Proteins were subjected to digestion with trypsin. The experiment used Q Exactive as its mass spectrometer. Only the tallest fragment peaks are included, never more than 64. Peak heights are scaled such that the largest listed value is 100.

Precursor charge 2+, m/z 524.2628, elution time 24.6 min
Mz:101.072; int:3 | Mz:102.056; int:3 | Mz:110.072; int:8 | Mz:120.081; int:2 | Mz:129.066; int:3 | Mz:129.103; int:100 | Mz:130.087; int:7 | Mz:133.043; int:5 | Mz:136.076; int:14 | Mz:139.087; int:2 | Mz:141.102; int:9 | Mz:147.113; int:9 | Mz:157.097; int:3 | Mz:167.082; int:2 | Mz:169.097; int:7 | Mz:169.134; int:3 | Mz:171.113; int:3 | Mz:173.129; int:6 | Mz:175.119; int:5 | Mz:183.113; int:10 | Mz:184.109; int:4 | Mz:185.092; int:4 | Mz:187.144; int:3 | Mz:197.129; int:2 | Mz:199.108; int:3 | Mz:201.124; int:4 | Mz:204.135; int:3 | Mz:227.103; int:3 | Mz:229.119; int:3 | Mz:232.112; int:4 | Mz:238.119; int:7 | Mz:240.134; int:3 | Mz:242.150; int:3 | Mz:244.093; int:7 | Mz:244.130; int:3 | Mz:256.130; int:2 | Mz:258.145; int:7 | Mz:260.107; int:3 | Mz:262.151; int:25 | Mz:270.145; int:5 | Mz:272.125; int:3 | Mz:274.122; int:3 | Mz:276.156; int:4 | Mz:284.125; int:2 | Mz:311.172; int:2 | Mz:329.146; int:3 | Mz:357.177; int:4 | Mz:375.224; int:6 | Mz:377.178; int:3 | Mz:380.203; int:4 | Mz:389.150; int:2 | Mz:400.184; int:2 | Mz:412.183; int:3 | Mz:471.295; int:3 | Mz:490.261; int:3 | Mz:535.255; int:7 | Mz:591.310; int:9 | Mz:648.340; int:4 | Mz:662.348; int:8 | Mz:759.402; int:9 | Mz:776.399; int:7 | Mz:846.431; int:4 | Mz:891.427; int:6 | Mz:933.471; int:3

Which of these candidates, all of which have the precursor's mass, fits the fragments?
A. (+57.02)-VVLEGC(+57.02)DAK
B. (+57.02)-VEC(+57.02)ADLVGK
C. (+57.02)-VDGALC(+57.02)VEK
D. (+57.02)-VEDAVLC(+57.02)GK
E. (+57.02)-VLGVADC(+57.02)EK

Selected: C, (+57.02)-VDGALC(+57.02)VEK. Matches (b and y ions) = 3 for A, 4 for B, 11 for C, 4 for D and 4 for E.

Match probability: 0.90
Ions assigned: 101.072 internal GA-CO | 102.056 Imm-E | 129.066 internal GA | 129.103 a(1) | 130.087 y(1)-NH3 | 133.043 Imm-C(cam) | 147.113 y(1) | 157.097 b(1) | 201.124 internal VE-CO | 229.119 internal VE | 232.112 internal C(+57.02)V-CO | 242.150 internal GAL | 244.093 internal DGA | 244.130 a(2) | 258.145 y(2)-H2O | 260.107 internal C(+57.02)V | 272.125 b(2) | 274.122 internal LC(+57.02) | 276.156 y(2) | 329.146 b(3) | 357.177 internal DGAL | 375.224 y(3) | 389.150 internal C(+57.02)VE | 400.184 b(4) | 535.255 y(4) | 648.340 y(5) | 776.399 y(7) | 891.427 y(8)